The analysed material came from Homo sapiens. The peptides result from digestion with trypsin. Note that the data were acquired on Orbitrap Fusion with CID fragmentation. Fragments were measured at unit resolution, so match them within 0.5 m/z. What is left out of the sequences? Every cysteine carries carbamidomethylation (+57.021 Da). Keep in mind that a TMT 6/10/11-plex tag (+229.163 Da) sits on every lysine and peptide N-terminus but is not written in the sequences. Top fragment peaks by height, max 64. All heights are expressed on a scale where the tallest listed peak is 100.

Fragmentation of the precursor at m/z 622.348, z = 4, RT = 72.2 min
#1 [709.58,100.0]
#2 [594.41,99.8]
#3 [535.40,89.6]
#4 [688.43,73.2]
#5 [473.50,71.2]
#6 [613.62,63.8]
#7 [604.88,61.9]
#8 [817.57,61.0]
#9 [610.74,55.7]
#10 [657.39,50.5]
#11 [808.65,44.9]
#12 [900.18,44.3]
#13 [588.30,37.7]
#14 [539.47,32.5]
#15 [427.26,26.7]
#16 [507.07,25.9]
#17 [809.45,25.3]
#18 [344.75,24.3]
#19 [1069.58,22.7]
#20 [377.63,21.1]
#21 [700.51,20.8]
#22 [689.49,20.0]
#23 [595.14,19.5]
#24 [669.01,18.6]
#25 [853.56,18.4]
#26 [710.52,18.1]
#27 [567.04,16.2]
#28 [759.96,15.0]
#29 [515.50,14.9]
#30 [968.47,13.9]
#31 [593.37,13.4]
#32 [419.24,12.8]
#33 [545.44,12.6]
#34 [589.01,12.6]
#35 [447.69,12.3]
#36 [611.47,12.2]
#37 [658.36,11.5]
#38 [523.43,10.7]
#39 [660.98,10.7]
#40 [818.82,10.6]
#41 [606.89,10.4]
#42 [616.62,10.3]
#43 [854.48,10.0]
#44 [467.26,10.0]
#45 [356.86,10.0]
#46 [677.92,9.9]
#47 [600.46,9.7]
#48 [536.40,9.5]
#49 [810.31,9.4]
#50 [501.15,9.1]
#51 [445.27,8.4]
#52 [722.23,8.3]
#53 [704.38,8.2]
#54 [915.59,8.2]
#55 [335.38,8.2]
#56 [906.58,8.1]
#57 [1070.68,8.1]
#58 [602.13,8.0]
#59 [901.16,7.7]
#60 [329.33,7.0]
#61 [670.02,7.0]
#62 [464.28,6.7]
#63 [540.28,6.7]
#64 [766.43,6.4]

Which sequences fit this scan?
1) SQPDPVDTPTSSKPQSK - very strong, 99%

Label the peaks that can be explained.
y9++ at 709.58; b8++ at 535.40; y4 at 688.43; y9+++ at 473.50; y11++ at 817.57; y13+++ or y7++ at 610.74; b4 at 657.39; b13++ at 900.18; b2-H2O or b6++ at 427.26; b8 at 1069.58; y4 13C at 689.49; b11-H2O++ at 669.01; b6 at 853.56; y6++ at 567.04; y10++ at 759.96; b7 at 968.47; b4 13C at 658.36; y5++ at 523.43; y8++ at 660.98; b6 13C at 854.48; b11++ at 677.92; b2 at 445.27; y13++ at 915.59; b8 13C at 1070.68; b4++ at 329.33

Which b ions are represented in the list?
b2, b4, b6, b7, b8, b11 and b13.

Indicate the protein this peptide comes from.
Proliferation marker protein Ki-67 (MKI67, P46013), residues 1496 to 1512.

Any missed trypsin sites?
It has none.

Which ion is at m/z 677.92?
The signal at m/z 677.92 is annotated b11++: the first 11 residues (SQPDPVDTPTS), charge 2+.